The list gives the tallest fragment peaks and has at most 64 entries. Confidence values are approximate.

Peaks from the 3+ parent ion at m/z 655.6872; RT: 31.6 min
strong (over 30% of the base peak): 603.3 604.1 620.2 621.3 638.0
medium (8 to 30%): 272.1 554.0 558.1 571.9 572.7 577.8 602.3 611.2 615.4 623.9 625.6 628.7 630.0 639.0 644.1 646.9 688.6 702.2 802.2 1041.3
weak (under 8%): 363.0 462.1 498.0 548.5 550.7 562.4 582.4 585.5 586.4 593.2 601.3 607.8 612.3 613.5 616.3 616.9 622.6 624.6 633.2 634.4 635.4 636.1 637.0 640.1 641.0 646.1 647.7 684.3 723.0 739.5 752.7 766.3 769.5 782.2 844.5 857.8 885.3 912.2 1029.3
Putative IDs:
1) YAQVKPDGTYVK(cam)PLSNK (very low, 25%)
2) YAQVKPD(cam)GTYVKPLSNK (very low, 10%)
3) YAQVKPDGTYVKPLSNK(cam) (very low, 10%)
The doubt is over which residue is modified.
Measured neutral mass: 1964.040 Da
Fragment annotation for the leading candidate:
b4 462.1
y9 2+ 554.0
y5 558.1
y15 3+ 577.8
y10 2+ 582.4
y12 2+ 688.6
y14 2+ 802.2

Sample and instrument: Experimental condition: material: liver. The protease here was trypsin. Fragmentation method: CID. Fragment masses are of low resolution, good to about 0.5 m/z.